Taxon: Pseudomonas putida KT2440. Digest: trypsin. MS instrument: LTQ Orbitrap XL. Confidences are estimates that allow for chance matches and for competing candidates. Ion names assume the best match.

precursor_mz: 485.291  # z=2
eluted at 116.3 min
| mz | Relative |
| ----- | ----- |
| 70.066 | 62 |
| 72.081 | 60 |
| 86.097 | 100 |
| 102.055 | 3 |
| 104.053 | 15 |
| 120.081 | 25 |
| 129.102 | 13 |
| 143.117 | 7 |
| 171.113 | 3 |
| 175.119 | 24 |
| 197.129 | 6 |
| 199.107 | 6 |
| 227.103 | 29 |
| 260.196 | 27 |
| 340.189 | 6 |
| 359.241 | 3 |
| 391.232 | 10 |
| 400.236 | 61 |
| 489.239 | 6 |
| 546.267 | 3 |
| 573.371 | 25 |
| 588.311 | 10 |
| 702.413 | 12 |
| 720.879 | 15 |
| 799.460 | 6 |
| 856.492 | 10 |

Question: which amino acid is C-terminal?
Arginine (R).

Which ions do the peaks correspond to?
y1+ +R (175.119); y3+ +AI (359.241); y5+ +TL (573.371); y6+ +E (702.413); y7+ +P (799.460); y7++ (400.236); y8+ +G (856.492); b2+ +LG (171.113); y7-H2O++ (391.232); a2+ (143.117); PE-CO internal (199.107); PE internal (227.103); imm(P) (70.066); imm(L/I) (86.097); imm(E) (102.055)

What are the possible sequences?
LGPETLAIR
Probability correct: 0.99
Close rivals: -

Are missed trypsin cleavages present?
None.